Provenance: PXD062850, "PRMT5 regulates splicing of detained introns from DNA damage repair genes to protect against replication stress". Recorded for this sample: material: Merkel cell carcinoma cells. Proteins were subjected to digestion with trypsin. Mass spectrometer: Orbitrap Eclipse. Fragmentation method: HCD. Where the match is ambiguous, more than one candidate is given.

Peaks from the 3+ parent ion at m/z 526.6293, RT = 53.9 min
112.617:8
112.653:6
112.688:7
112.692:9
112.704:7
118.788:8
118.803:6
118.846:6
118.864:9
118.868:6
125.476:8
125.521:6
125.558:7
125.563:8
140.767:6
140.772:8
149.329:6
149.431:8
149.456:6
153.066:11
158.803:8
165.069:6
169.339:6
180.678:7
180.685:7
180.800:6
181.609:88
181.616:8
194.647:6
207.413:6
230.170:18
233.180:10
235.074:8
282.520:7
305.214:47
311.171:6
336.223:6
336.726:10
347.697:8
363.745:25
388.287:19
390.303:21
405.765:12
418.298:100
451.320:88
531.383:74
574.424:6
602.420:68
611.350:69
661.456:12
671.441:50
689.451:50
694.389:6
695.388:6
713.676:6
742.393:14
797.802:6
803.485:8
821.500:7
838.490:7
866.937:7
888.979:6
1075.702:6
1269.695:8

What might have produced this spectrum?
- [TMTpro]-LLASM[Oxidation]MC[Carbamidomethyl]K[TMTpro]: 95%

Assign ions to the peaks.
  451.32 y1 +K[TMTpro]
  611.35 y2 +C[Carbamidomethyl]
  742.39 y3 +M
  418.30 b1 +[TMTpro]-L
  531.38 b2 +L
  602.42 b3 +A
  689.45 b4 +S
  671.44 b4-H2O
  390.30 a1
  574.42 a3
  661.46 a4
  235.07 internal SM[Oxidation]
  305.21 whole tag

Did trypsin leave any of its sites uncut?
No missed cleavages.